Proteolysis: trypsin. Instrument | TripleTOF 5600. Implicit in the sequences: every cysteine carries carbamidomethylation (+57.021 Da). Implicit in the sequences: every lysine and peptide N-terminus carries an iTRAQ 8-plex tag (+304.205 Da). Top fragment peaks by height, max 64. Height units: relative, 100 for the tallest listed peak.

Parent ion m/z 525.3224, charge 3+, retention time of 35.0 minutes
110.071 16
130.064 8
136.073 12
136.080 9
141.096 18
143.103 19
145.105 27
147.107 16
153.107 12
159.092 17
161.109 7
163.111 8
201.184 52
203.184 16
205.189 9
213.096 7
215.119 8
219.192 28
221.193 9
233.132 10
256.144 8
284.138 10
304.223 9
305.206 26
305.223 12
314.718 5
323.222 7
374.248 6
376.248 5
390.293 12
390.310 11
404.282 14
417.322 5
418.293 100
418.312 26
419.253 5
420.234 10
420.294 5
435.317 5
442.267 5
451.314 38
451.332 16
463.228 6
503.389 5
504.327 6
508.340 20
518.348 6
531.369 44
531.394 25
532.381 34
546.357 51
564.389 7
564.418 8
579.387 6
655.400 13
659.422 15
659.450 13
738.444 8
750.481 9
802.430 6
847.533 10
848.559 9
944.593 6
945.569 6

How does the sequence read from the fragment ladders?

Precursor neutral mass is 1572.945 Da (m/z 525.3224, charge state 3+).

y series from the C-terminal end, starting value H2O + H+ (19.018):
y1 451.314: +432.296 = K(+304.21)
y2 508.340: +57.026 = G
y3 655.400: +147.060 = F
y4 802.430: +147.030 = M(+15.99)
Interval from the last y ion to the full peptide (MH+): 771.52 = an unresolved gap

With a proton (1.007) as the starting point, the b ladder from the N-terminus reads:
b1 418.293: +417.286 = L/I with the terminal +304.21
b2 546.357: +128.064 = Q
b3 659.450: +113.093 = L/I

Joining the ladders at b 659.450 and y 802.430: 113.08 = L/I

The match is the peptide LQLIM(ox)FGK. Its calculated mass is 1572.952 Da. The mass differences alone cannot distinguish L from I.

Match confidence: almost certain, 99%
Fragment ions:
- 451.31: y1
- 508.34: y2
- 655.40: y3
- 802.43: y4
- 418.29: b1
- 546.36: b2
- 659.45: b3
- 738.44: y4-64
- 390.29: a1
- 518.35: a2